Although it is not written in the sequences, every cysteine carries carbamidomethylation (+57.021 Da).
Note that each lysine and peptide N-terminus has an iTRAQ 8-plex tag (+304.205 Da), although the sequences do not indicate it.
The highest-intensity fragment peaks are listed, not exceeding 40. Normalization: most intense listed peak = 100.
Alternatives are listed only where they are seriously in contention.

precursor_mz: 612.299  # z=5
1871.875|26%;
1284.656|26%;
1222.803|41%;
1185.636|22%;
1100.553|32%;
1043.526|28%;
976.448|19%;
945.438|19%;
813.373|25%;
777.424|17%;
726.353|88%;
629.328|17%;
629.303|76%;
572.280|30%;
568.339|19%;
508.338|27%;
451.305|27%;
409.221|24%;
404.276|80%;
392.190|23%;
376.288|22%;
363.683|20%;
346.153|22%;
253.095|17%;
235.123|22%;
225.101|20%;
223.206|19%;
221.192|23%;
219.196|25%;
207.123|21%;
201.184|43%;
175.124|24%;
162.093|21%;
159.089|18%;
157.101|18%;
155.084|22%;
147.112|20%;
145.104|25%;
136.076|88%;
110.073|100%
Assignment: VYHSHDGLAPHSHEPIYSPGYFSR [very likely]
Calculated mass: 3056.4836 Da
Cleavages seen: 11 of 23
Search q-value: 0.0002
Measured neutral mass: 3056.459 Da
Stretches of unproven order: Y2-D6, L8-A9, P10-E14, P15-I16, F22-R24
Identified fragments: 110.073 Imm-H, 136.076 Imm-Y, 363.683 y6++, 376.288 a1, 392.190 y3-NH3, 404.276 b1, 409.221 y3, 572.280 y4, 629.303 y5, 726.353 y6, 813.373 y7, 976.448 y8, 1043.526 b6, 1100.553 b7, 1284.656 b9, 1871.875 b14

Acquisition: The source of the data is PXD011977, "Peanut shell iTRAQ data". Organism of origin: Arachis hypogaea. Recorded for this sample: run type: fraction series; material: shell; extract: high-pH reversed-phase peptide fraction; itraq channels: mixed treatment conditions. The enzyme used for digestion was trypsin. Mass spectrometer used: TripleTOF 5600.